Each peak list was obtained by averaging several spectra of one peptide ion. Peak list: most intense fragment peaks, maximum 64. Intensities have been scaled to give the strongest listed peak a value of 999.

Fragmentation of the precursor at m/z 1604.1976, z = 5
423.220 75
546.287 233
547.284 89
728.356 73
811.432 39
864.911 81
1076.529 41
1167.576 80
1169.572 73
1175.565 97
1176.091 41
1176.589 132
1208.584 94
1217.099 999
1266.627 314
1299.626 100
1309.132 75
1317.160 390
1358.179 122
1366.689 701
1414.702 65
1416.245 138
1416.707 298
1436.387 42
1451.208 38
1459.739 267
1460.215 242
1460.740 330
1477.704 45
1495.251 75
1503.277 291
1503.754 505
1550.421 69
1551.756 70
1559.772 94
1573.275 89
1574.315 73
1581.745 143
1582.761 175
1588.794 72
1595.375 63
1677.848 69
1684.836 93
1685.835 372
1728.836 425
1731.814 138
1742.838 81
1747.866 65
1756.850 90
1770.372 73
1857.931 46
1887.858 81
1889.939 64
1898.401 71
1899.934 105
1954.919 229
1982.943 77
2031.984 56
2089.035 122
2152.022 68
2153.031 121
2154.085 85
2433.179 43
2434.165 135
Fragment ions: 546.29 y5 | 811.43 y7 +HK | 2433.18 y22 | 1217.10 y22(2+) | 1266.63 y23(2+) +V | 1317.16 y24(2+) +T | 1366.69 y25(2+) +V | 1416.25 y26(2+) +V | 1459.74 y27(2+) +S | 1503.28 y28(2+) +S | 1559.77 y29(2+) +L | 1684.84 y31(2+) +YS | 1076.53 b12 | 1175.57 b13 +V | 1581.75 b16 +KDY | 1728.84 b17 +F | 864.91 b17(2+) | 1954.92 b19 +PE | 1176.09 b23(2+) | 1477.70 b29(2+) | 1982.94 b39(2+) | 2089.04 b41(2+) +VL | 2153.03 b42(2+) +Q | 1550.42 b46(3+) | 1887.86 y16-NH3 | 1208.58 y22-NH3(2+) | 1358.18 y25-NH3(2+) | 1451.21 y27-NH3(2+) | 728.36 b9-H2O | 1167.58 b23-NH3(2+) | 1889.94 b37-H2O(2+) | 423.22 internal PEPV | 547.28 y5 13C | 1582.76 b16 13C
Putative peptide: STSGGTAALGC[+57.0215]LVKDYFPEPVTVSWN[+0.9840]SGALTSGVHTFPAVLQSSGLYSLSSVVTVPSSSLGTQTYIC[+57.0215]NVNHKPSNTK (55%); else STSGGTAALGC[+57.0215]LVKDYFPEPVTVSWNSGALTSGVHTFPAVLQ[+0.9840]SSGLYSLSSVVTVPSSSLGTQTYIC[+57.0215]NVNHKPSNTK (35%)

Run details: Fragmentation by HCD.